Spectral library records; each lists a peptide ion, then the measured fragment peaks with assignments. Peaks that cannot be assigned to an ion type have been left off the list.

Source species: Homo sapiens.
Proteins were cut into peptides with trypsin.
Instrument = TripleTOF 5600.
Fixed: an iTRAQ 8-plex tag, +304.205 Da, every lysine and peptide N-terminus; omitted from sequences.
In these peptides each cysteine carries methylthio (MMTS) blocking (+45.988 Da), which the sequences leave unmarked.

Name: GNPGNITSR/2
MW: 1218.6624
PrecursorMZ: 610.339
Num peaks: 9
363.204 2 y3
448.286 4 a2
476.274 10 b2
573.289 2 y5-NH3
744.398 21 b5
857.494 1 b6
858.445 3 y8
958.511 1 b7
1219.671 100 precursor
Estimated probability: 0.99

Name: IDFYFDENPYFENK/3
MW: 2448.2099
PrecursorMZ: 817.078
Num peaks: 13
136.074 62 Y immonium
305.210 63 intact tag
451.319 62 y1
533.324 100 b2
565.365 54 y2
676.396 27 y3-H2O
824.451 18 y4-NH3
843.440 18 b4
990.517 18 b5
1101.573 53 y6
1105.556 54 b6
1331.628 18 b8-NH3
1348.634 54 b8
Estimated probability: 0.99

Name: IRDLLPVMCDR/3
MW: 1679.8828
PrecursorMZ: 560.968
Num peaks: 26
104.054 14 M immonium
158.091 23 y1-NH3
169.134 24 internal-PV-CO
175.119 87 y1
197.128 36 internal-PV
273.123 12 y2-NH3
305.211 12 intact tag
345.220 74 b3^2
418.294 28 b1
422.118 16 y3-NH3
570.185 52 y4
669.245 21 y5
672.397 47 b3-NH3
689.416 16 b3
766.305 100 y6
785.488 17 b4-NH3
802.508 26 b4
887.597 18 a5
898.552 5 b5-NH3
915.595 33 b5
992.477 11 y8
1012.643 26 b6
1083.715 12 a7
1107.493 7 y9
1111.697 9 b7
1680.888 81 precursor
Estimated probability: 0.99

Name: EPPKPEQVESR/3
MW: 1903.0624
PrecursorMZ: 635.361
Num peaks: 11
175.120 12 y1
262.156 38 y2
305.216 27 intact tag
406.260 8 a1
434.259 61 b1
530.836 11 b4^2
531.310 7 b2
618.318 8 y5
747.366 7 y6
1470.840 20 y10
1904.073 100 precursor
Estimated probability: 0.99